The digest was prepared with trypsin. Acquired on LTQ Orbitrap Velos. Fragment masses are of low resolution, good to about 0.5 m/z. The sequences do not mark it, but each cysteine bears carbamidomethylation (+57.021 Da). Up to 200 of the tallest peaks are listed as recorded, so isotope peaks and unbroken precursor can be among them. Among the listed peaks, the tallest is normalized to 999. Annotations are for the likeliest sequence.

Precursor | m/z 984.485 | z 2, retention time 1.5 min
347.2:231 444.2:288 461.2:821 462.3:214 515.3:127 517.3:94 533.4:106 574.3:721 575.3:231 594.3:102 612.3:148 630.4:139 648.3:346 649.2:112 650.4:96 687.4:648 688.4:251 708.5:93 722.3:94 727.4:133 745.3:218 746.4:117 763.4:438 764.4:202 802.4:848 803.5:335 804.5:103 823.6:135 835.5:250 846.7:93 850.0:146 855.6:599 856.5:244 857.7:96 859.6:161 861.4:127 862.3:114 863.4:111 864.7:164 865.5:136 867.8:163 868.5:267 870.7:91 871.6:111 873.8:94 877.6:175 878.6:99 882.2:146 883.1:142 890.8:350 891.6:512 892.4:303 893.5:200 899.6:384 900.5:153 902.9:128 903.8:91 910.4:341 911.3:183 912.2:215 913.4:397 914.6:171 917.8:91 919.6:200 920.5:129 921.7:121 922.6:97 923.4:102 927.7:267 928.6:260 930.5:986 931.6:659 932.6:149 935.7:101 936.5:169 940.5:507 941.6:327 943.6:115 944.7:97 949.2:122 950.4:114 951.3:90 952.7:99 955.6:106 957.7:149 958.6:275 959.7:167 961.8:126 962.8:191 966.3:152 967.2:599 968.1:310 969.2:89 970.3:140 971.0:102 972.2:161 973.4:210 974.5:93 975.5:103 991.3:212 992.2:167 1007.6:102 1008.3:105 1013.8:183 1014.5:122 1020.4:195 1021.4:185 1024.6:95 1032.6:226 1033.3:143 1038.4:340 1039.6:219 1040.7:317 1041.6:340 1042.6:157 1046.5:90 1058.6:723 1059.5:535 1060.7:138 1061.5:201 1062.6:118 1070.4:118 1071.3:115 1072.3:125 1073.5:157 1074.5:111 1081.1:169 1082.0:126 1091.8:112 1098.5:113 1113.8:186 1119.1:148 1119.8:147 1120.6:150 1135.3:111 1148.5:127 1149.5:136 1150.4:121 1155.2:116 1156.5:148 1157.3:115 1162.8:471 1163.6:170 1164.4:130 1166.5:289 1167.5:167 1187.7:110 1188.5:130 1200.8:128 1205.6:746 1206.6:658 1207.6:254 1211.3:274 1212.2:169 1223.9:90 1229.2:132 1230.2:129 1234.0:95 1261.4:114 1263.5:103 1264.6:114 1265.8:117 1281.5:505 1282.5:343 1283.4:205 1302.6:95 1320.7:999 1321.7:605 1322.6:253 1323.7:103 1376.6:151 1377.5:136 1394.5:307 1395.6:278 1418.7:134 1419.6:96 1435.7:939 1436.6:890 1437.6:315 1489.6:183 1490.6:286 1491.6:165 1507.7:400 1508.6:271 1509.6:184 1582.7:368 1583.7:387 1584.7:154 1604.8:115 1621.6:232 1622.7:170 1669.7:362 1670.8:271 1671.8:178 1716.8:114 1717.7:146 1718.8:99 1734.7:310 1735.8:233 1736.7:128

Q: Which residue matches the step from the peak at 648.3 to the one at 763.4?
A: Peak-to-peak difference 115.1; matches aspartate (D), residue mass 115.0.

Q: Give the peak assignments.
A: y11 = 1320.7, y8 = 930.5, y12 = 1435.7, y12 iso1 = 1436.6, y7 = 802.4, y4 = 461.2, y10 = 1205.6, y9 = 1058.6, y5 = 574.3, y8 iso1 = 931.6, y10 iso1 = 1206.6, y6 = 687.4, y11 iso1 = 1321.7, y9 iso1 = 1059.5, b12 = 1281.5, b8 = 763.4, b14 = 1507.7, y13 iso1 = 1583.7, y16 2+ = 899.6, y13 = 1582.7, y14 = 1669.7, b7 = 648.3, b12 iso1 = 1282.5, b9 = 910.4, b10 = 1038.4, y7 iso1 = 803.5, b16 = 1734.7, b13 = 1394.5, b11 = 1166.5, y4-NH3 = 444.2, b14-NH3 = 1490.6, b13 iso1 = 1395.6, y14 iso1 = 1670.8, b14 iso1 = 1508.6, y6 iso1 = 688.4, b16 iso1 = 1735.8, y5 iso1 = 575.3, y3 = 347.2, b10 iso1 = 1039.6, b8-H2O = 745.3, y4 iso1 = 462.3, b8 iso1 = 764.4, b10-H2O = 1020.4, b9 iso1 = 911.3, b11 iso1 = 1167.5, b14-NH3 iso1 = 1491.6, b13-H2O = 1376.6, b13-H2O iso1 = 1377.5, y12-NH3 = 1418.7, b6-H2O = 515.3, b11-H2O = 1148.5, b8-H2O iso1 = 746.4, b16-H2O = 1716.8, b7 iso1 = 649.2, p-H2O 2+ = 975.5, b12-H2O = 1263.5, y12-NH3 iso1 = 1419.6

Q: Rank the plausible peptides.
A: IGGASFDDFQQDLLNLSK (prob. 0.99)

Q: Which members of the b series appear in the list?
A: b7, b8, b9, b10, b11, b12, b13, b14 and b16.

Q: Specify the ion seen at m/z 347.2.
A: What appears at m/z 347.2 is y3, namely the last 3 residues (LSK), charge 1+.

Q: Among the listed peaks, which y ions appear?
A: y3, y4, y5, y6, y7, y8, y9, y10, y11, y12, y13, y14 and y16.